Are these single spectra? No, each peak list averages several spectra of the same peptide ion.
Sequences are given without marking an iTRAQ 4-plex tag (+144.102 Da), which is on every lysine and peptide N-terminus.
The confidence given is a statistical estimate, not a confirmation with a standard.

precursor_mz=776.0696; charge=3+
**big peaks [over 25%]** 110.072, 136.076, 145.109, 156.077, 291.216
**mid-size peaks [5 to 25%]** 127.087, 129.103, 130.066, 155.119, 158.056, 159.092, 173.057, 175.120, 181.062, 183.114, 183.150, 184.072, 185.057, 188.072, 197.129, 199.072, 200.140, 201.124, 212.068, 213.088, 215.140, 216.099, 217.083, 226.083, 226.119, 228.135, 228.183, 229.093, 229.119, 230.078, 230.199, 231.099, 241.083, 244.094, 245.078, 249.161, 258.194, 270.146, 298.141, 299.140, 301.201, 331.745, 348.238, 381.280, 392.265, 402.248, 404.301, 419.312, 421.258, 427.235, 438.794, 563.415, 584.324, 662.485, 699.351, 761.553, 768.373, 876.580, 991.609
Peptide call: IYYDS(+79.97)IENLDDVVKK
Match confidence: 99%
PTMs: phosphorylation on S5 | Molecular formula: C94[13C]9H165N21[15N]3O34P | Theoretical neutral mass: 2325.1871 Da | Residues whose order the peaks leave open: S5-L9
Annotated peaks: {"y(1) +K": 291.216, "y(2) +K": 563.415, "y(3) +V": 662.485, "y(3)++": 331.745, "y(4) +V": 761.553, "y(4)++": 381.280, "y(5) +D": 876.580, "y(5)++": 438.794, "y(6) +D": 991.609, "b(1) +I": 258.194, "b(2) +Y": 421.258, "b(3) +Y": 584.324, "b(4) +D": 699.351, "b(5)-H3PO4": 768.373, "a(1)": 230.199, "imm(Y)": 136.076, "intact tag": 145.109}

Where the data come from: The sample under study is from Plasmodium falciparum. Fragmentation technique: HCD.